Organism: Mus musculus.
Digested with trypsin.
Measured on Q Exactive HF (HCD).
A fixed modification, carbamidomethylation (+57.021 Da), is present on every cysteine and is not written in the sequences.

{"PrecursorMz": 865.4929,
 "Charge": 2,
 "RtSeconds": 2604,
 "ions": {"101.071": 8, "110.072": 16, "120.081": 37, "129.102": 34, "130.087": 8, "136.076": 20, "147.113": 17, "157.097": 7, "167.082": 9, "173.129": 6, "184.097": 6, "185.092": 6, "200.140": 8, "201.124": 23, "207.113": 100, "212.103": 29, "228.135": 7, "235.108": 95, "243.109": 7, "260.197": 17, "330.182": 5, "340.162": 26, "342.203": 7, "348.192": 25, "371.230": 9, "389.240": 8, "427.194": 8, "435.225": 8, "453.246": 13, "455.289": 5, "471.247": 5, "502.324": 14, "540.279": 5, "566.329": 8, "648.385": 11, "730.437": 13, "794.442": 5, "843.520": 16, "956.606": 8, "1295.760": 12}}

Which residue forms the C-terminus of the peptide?
Lysine [K].

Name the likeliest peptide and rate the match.
SFLSPNQILK[Succinyl]LEIK
Match probability: 99%

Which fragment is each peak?
207.113 (a(2)); 235.108 (b(2)); 120.081 (immonium F); 129.102 (y(1)-H2O); 212.103 (int(PN)); 340.162 (int(PNQ)); 348.192 (b(3)); 201.124 (int(LS)); 260.197 (y(2)); 147.113 (y(1)); 843.520 (y(6)); 502.324 (y(4)); 453.246 (int(PNQI)); 730.437 (y(5)); 1295.760 (y(10)); 648.385 (y(10)^2+); 371.230 (y(3)-H2O); 167.082 (int(SP-H2O)); 389.240 (y(3)); 566.329 (int(PNQIL)); 956.606 (y(7)); 101.071 (immonium Q); 427.194 (int(SPNQ)); 130.087 (y(1)-NH3); 435.225 (b(4)); 342.203 (int(LK[Succinyl])); 157.097 (int(SP-CO)); 243.109 (int(NQ)); 173.129 (int(LS-CO)); 185.092 (int(SP)); 455.289 (int(ILK[Succinyl])); 794.442 (int(PNQILK[Succinyl])); 471.247 (int(K[Succinyl]LE)); 330.182 (b(3)-H2O)